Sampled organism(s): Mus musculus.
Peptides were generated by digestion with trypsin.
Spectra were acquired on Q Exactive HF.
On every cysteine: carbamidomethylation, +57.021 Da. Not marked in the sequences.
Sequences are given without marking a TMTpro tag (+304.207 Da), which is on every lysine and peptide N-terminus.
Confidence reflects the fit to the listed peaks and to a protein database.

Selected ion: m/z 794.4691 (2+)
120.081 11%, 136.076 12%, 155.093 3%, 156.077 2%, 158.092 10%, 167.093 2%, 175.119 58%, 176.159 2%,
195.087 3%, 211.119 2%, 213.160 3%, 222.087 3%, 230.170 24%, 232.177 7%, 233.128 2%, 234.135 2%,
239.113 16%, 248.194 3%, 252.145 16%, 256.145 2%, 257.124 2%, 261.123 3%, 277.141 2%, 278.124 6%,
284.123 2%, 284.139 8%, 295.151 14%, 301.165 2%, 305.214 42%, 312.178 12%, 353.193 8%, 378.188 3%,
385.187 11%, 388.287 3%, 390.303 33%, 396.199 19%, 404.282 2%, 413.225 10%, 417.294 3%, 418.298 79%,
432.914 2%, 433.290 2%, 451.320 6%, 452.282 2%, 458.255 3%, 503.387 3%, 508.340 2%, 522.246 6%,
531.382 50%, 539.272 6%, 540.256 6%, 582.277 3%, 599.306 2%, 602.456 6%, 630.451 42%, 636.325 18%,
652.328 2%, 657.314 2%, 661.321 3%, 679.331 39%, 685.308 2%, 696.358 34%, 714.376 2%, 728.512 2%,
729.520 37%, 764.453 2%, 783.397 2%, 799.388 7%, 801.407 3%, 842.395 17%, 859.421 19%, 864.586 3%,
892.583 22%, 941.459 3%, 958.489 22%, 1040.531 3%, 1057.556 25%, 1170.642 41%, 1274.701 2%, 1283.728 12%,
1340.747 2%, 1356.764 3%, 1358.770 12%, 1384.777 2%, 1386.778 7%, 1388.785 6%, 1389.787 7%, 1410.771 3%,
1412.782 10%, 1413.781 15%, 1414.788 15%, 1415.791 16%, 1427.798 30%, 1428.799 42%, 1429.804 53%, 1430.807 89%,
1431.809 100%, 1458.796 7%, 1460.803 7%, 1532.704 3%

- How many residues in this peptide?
  A total of 10 residues.

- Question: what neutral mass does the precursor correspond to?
  Evaluating 2 × (m/z − 1.00728) gives 1586.924 Da.

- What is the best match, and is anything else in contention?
  LLVVYPWTHR [firm, 99%]

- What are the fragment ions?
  {"136.076": "Y immonium", "158.092": "y1-NH3", "175.119": "y1", "211.119": "int. TH-CO", "213.160": "int. LV", "233.128": "int. YP-CO", "239.113": "int. TH", "256.145": "int. PW-CO", "261.123": "int. YP", "284.139": "int. PW", "295.151": "y2-NH3", "305.214": "cleaved tag", "312.178": "y2", "385.187": "int. PWT", "390.303": "a1", "396.199": "y3-NH3", "413.225": "y3", "418.298": "b1", "503.387": "a2", "522.246": "int. PWTH", "531.382": "b2", "582.277": "y4-NH3", "599.306": "y4", "602.456": "a3", "630.451": "b3", "679.331": "y5-NH3", "696.358": "y5", "729.520": "b4", "842.395": "y6-NH3", "859.421": "y6", "864.586": "a5", "892.583": "b5", "941.459": "y7-NH3", "958.489": "y7", "1040.531": "y8-NH3", "1057.556": "y8", "1170.642": "y9"}

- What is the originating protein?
  Globin b1 (Hbb-y, Q9CR49), residues 32 to 41.